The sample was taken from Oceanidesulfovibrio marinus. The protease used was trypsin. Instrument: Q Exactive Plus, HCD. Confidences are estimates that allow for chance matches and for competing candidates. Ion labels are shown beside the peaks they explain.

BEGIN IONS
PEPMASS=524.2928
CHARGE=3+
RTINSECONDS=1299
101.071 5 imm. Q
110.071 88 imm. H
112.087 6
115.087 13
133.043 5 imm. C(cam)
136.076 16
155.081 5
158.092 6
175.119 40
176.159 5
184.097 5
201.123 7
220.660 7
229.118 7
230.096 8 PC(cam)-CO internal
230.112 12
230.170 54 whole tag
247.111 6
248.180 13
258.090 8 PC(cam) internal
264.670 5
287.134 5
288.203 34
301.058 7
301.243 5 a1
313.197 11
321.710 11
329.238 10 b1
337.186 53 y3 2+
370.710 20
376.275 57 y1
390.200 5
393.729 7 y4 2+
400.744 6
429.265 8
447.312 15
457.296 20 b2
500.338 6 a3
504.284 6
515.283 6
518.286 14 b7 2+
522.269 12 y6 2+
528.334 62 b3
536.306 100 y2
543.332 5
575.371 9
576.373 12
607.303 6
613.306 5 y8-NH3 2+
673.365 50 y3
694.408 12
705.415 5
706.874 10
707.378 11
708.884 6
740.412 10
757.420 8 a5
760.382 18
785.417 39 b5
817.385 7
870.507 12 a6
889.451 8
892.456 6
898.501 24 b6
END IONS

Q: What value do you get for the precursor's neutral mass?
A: Neutral mass: 1569.857 Da; formula: (m/z − 1.00728) × 3.

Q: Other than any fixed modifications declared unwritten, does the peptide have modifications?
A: Yes, the peptide has a TMT 6/10/11-plex tag on the N-terminus, carbamidomethylation on C5, carbamidomethylation on C8 and a TMT 6/10/11-plex tag on K9.

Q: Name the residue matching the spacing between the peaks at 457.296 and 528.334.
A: The distance between the peaks is 71.038, which fits the residue mass of alanine (A), 71.037.

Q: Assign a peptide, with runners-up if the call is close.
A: (tmt)-VQAPC(cam)IHC(cam)K(tmt)
Confidence in the match: almost certain

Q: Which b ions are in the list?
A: b1, b2, b3, b5, b6 and b7.

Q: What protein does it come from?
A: PilZ domain-containing protein (E8L03_20450, A0ABX6NKJ8), residues 416 to 424 (not unique: other genes encoding it, 1).